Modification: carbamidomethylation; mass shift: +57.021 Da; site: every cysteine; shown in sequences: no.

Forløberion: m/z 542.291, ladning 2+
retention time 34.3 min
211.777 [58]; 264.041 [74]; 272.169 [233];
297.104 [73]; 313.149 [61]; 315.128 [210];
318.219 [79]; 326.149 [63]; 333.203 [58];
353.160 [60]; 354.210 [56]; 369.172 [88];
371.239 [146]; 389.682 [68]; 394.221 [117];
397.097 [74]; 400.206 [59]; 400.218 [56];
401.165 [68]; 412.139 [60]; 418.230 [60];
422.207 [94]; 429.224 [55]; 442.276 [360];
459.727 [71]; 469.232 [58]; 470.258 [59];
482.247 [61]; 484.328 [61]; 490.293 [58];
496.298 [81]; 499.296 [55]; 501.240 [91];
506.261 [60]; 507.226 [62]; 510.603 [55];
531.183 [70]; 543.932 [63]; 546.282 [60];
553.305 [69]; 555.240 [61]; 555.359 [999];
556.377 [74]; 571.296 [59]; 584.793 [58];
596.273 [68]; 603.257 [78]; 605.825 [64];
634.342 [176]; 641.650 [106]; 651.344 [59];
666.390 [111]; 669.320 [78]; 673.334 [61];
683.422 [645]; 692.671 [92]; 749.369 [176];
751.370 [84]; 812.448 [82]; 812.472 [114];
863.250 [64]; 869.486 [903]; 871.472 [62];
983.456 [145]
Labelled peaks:
* 272.17 = y2
* 371.24 = y3
* 442.28 = y4
* 555.36 = y5
* 683.42 = y6
* 812.47 = y7
* 869.49 = y8
* 401.17 = b4
* 354.21 = y3-NH3
* 666.39 = y6-NH3
* 315.13 = int GEQ
Assignment: DVGEQIAVPR
Confidence: secure
Mods: none | Elemental formula: C46H78N14O16 | Calculated monoisotopic mass: 1082.5720 Da | Share of listed intensity explained: 49% | Bonds covered: 7 of 9 | From protein: Cytoplasmic dynein 1 intermediate chain 2 (DYNC1I2, Q13409) | Protein positions: 598-607 | Species: Homo sapiens | Precursor neutral mass: 1082.567 Da | Specificity: one end was not made by the enzyme | Order taken from the database: D1-V2, P9-R10

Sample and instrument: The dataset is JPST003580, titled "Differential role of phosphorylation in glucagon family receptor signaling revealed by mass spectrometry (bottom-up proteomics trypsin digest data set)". This sample is of Homo sapiens origin. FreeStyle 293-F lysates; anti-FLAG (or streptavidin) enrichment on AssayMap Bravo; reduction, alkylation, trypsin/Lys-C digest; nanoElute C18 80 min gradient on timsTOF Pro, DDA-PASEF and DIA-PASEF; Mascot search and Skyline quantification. Sample conditions: strain: FreeStyle 293-F; material: cells; treatment: glucagon (1-29); dose: 1 µM; time: 10 min. Protein cleavage by trypsin.